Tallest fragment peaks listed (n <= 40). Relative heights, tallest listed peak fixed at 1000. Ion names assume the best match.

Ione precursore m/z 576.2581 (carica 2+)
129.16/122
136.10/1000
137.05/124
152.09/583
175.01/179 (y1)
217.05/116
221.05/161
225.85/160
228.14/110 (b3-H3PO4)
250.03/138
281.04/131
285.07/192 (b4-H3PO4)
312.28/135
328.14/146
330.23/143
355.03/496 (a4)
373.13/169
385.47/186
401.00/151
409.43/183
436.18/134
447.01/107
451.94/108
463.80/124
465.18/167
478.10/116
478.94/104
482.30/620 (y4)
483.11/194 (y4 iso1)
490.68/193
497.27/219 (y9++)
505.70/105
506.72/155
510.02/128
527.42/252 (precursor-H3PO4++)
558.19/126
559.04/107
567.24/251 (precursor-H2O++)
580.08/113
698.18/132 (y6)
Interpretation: SAS(+79.97)GASEPPLR
P(correct): 75%
Not ruled out: S(+79.97)ASGASEPPLR, probability 20%
Localization is not certain.
Protein match: UPF0488 protein C8orf33 homolog (Q3U6N9)
Residues: 31-41
Organism: Mus musculus
Precursor neutral mass: 1150.502 Da

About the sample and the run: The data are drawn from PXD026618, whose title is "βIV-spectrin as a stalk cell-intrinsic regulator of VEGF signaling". The specimen is from Mus musculus. The sample: material: endothelial cells; extract: phosphopeptide enrichment, TiO2. Spectra were acquired on Orbitrap Fusion Lumos. Expect fragment mass errors of up to 0.5 m/z.